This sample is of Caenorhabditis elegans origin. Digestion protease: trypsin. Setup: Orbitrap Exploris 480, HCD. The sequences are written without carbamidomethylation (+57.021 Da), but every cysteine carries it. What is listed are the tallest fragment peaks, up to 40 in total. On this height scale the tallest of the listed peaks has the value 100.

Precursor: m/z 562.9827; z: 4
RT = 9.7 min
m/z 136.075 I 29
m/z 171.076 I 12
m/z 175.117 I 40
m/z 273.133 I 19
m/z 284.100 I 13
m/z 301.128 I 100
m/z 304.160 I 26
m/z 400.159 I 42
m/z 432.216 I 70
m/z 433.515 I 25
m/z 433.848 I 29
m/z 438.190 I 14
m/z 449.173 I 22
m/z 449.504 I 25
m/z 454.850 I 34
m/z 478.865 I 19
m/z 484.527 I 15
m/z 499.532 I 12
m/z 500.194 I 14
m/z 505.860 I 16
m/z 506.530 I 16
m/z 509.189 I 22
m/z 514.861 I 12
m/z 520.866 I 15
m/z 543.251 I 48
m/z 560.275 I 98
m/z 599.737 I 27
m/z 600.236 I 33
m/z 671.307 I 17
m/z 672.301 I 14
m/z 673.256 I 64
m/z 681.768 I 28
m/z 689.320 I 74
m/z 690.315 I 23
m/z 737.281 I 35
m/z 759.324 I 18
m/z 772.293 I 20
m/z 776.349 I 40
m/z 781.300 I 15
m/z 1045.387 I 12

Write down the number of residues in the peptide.
17 residues long.

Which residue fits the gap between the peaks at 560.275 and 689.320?
Spacing 129.045 -> glutamate (E), residue mass 129.043.

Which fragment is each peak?
* 175.117 = y1
* 304.160 = y2
* 432.216 = y3
* 560.275 = y4
* 689.320 = y5
* 776.349 = y6
* 301.128 = b2
* 438.190 = b3
* 599.737 = b9++
* 400.159 = b9+++
* 673.256 = b10++
* 449.173 = b10+++
* 737.281 = b11++
* 520.866 = b12+++
* 543.251 = y4-NH3
* 671.307 = y5-H2O
* 672.301 = y5-NH3
* 759.324 = y6-NH3
* 772.293 = b12-NH3++
* 273.133 = a2
* 136.075 = imm Y
* 449.504 = b10+++ iso1
* 600.236 = b9++ iso1

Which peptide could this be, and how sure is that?
YHHMQDRDDM(+15.99)QSEQQER - 0.90; else YHHM(+15.99)QDRDDMQSEQQER - 0.05
The site of the modification is ambiguous.

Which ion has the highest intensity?
m/z 301.128 corresponds to b2, i.e. the first 2 residues (YH), charge 1+.

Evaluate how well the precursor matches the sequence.
Since the calculated m/z is 562.9828, the error works out to -0.2 ppm.